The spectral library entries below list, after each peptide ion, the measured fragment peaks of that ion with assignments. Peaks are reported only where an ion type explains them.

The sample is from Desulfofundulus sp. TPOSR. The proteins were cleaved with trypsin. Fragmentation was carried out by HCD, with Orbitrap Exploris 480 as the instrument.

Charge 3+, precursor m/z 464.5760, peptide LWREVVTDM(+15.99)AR
102.056 17 imm E
159.093 15 imm W
175.120 27 y1
393.194 21 y3
444.226 29 y4-CH4SO
508.221 46 y4
514.779 15 y9-CH4SO++
545.268 71 y5-CH4SO
546.780 21 y9++
571.301 14 WREV internal
585.314 38 b4
607.820 50 y10-CH4SO++
609.269 100 y5
639.818 57 y10++
644.340 19 y6-CH4SO
656.394 38 a5
684.385 93 b5
708.341 13 y6
783.456 18 b6
Conf.: high

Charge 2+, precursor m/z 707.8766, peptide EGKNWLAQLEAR
175.119 41 y1
246.155 23 y2
614.848 18 y10++
616.336 17 y5
687.380 100 y6
698.874 65 p-H2O++
800.464 90 y7
986.547 67 y8
1100.590 77 y9
Conf.: high

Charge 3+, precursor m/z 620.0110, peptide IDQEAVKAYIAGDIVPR
101.072 12 imm Q
136.077 32 imm Y
201.125 22 a2
229.120 14 b2
272.174 24 y2
371.242 19 y3
444.177 12 DQEA internal
476.288 10 KAYI internal
484.327 45 y4
599.356 16 y5
656.378 98 y6
727.414 100 y7
767.397 9 b7-NH3
815.450 14 y15++
840.493 30 y8
855.454 20 b8
872.981 36 y16++
1003.563 27 y9
1018.533 32 b9
1074.596 18 y10
Conf.: high